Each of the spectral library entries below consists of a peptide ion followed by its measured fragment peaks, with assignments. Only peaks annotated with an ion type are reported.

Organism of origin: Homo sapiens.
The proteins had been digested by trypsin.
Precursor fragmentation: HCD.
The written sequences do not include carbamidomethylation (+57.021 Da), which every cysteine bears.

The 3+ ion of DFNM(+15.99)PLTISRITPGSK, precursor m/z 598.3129
120.0807 Th / 23 [immonium F]
129.1021 Th / 14 [y1-H2O]
130.0857 Th / 5 [y1-NH3]
147.1124 Th / 18 [y1]
201.1225 Th / 7 [internal IS]
234.1440 Th / 7 [y2]
235.1079 Th / 72 [a2]
262.0850 Th / 21 [internal NM(+15.99)]
263.1025 Th / 13 [b2]
377.1464 Th / 24 [b3]
388.2197 Th / 16 [y4]
524.1782 Th / 5 [b4]
530.3141 Th / 12 [y10^2+]
576.9802 Th / 31 [prec-CH4SO^3+]
586.8499 Th / 7 [y11^2+]
626.3740 Th / 7 [y12-H2O^2+]
635.3796 Th / 100 [y12^2+]
676.8983 Th / 7 [y13-CH4SO^2+]
708.9043 Th / 15 [y13^2+]
733.9243 Th / 14 [y14-CH4SO^2+]
757.4073 Th / 8 [y14-NH3^2+]
765.9187 Th / 16 [y14^2+]
845.4684 Th / 6 [y8]
958.5715 Th / 7 [y9]
1059.6190 Th / 16 [y10]
1269.7607 Th / 13 [y12]
Confidence: 99%